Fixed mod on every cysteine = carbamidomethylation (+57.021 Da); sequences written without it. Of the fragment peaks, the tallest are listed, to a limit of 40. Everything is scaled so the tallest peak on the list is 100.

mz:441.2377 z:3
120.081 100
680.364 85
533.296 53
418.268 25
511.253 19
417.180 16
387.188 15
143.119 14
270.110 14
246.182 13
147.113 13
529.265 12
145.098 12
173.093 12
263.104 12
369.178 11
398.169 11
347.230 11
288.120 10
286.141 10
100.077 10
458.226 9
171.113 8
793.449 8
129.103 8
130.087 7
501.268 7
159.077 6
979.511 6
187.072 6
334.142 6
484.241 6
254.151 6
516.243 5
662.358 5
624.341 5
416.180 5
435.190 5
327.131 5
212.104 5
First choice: ATGLDALFDATVK, 99%
Calculated mass: 1320.6925 Da | Matched intensity: 87% | Bonds covered: 10 of 12
Matched peaks: 120.081 F immonium; 129.103 y1-H2O; 130.087 y1-NH3; 143.119 int. GL-CO; 145.098 a2; 147.113 y1; 159.077 int. TG; 171.113 int. GL; 173.093 b2; 187.072 int. DA; 212.104 b3-H2O; 246.182 y2; 263.104 int. FD; 270.110 int. DAT-H2O; 286.141 int. GLD; 288.120 int. DAT; 334.142 int. FDA; 347.230 y3; 387.188 int. TGLD; 418.268 y4; 435.190 int. FDAT; 458.226 b5; 501.268 a6; 511.253 b6-H2O; 529.265 b6; 533.296 y5; 624.341 b7-H2O; 662.358 y6-H2O; 680.364 y6; 793.449 y7; 979.511 y9

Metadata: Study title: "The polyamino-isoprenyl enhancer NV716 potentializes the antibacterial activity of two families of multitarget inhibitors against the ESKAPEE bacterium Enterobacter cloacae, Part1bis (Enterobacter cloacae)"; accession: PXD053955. This one is from Enterobacter cloacae. The study tests whether the membrane-permeabilizing enhancer NV716 lets oxadiazolone (OX) and cyclipostin/cyclophostin (CyC) inhibitors act on Enterobacter cloacae. It identifies their protein targets by click-chemistry activity-based protein profiling. Cultures were treated with alkyne probes iBPyneOX or CyC32yne plus NV716, or DMSO plus NV716 as the control. Biotin-clicked proteins were enriched on streptavidin and compared by label-free quantification. The sample: strain: ATCC 23355; material: cell lysate; extract: streptavidin enrichment of click-labelled proteins. Proteins were subjected to digestion with trypsin. The instrument used was Q Exactive Plus. The peak lists were processed by MaxQuant, which moves fragments of known charge to their 1+ m/z.